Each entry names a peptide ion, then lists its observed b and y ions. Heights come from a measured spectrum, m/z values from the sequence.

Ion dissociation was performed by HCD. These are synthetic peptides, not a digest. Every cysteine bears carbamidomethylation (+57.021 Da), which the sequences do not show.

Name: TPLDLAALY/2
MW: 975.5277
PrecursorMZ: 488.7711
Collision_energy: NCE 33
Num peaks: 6
182.08 100 y1
295.17 16 y2
427.22 16 b4
540.30 15 b5
611.34 31 b6
682.38 23 b7

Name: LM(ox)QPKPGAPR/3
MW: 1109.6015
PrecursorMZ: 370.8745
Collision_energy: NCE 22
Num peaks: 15
175.12 4 y1
249.15 39 y5²⁺
261.13 17 b2
272.17 5 y2
307.67 11 b5²⁺
313.19 4 y6²⁺
356.20 15 b6²⁺
361.72 27 y7²⁺
389.19 12 b3
400.23 9 y4
420.23 3 b8²⁺
425.75 27 y8²⁺
497.28 64 y5
499.27 100 y9²⁺
722.43 8 y7

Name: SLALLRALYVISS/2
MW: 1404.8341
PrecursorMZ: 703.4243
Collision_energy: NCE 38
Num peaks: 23
106.05 18 y1
193.08 76 y2
201.12 71 b2
272.16 27 b3
306.17 7 y3
327.72 2 b6²⁺
363.24 6 b7²⁺
385.24 9 b4
405.23 1 y4
419.78 3 b8²⁺
498.33 3 b5
501.31 1 b9²⁺
603.37 2 y11²⁺
654.43 17 b6
725.47 20 b7
838.55 42 b8
908.52 3 y8
1001.61 100 b9
1021.60 4 y9
1100.68 72 b10
1134.69 3 y10
1205.73 4 y11
1213.77 8 b11

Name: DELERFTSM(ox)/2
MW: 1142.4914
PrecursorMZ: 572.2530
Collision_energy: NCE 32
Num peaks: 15
166.05 100 y1
245.08 99 b2
253.09 65 y2
354.13 8 y3
358.16 9 b3
450.22 5 y7²⁺
487.20 3 b4
501.20 4 y4
643.30 29 b5
657.30 33 y5
786.35 77 y6
790.37 12 b6
891.42 36 b7
899.43 92 y7
978.45 24 b8

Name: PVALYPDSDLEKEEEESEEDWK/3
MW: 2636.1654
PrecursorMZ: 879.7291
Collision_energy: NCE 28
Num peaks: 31
147.11 5 y1
197.13 51 b2
268.17 70 b3
333.19 41 y2
381.25 44 b4
544.31 27 b5
577.26 6 y4
706.30 3 y5
719.30 6 y11²⁺
729.36 2 b13²⁺
756.39 2 b7
783.83 2 y12²⁺
793.34 8 y6
840.37 6 y13²⁺
897.88 2 y14²⁺
922.38 5 y7
941.40 13 y15²⁺
958.45 3 b9
998.91 2 y16²⁺
1047.44 100 y17²⁺
1128.97 44 y18²⁺
1153.00 3 b20²⁺
1180.46 6 y9
1185.51 22 y19²⁺
1200.58 3 b11
1221.03 41 y20²⁺
1270.56 8 y21²⁺
1309.51 9 y10
1437.60 3 y11
1566.64 3 y12
1679.73 2 y13